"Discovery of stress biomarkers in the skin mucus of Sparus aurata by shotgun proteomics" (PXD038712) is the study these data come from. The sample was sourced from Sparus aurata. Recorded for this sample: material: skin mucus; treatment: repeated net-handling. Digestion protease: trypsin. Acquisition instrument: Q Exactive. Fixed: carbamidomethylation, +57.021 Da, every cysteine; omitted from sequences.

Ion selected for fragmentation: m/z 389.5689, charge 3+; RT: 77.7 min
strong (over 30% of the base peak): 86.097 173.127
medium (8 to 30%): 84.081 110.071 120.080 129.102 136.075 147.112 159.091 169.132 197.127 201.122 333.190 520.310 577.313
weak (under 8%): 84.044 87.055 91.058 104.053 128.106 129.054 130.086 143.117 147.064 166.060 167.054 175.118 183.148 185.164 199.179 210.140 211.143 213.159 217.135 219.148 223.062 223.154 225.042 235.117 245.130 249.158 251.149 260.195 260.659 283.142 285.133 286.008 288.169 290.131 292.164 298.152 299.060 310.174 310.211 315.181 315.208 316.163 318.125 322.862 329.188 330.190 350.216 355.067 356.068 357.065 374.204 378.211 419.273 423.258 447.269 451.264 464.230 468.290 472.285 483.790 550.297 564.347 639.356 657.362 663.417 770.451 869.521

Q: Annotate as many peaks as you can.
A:
- 147.112: y1 +K
- 310.174: y2 +Y
- 423.258: y3 +L
- 520.310: y4 +P
- 260.659: y4²⁺
- 657.362: y5 +H
- 329.188: y5²⁺
- 770.451: y6 +I
- 869.521: y7 +V
- 483.790: y8²⁺ +P
- 322.862: y8³⁺
- 201.122: b2 +SL
- 129.102: y1-H2O
- 130.086: y1-NH3
- 292.164: y2-H2O
- 173.127: a2
- 169.132: int. PV-CO
- 183.148: int. LP-CO
- 185.164: int. VI-CO
- 197.127: int. PV
- 211.143: int. LP
- 213.159: int. VI
- 223.154: int. IH-CO
- 235.117: int. HP
- 251.149: int. IH
- 310.211: int. LPV
- 350.216: int. VIH
- 374.204: int. PLY
- 447.269: int. PVIH
- 84.081: K-NH3 immonium
- 86.097: L/I immonium
- 110.071: H immonium
- 136.075: Y immonium

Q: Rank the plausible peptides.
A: SLPVIHPLYK - 99%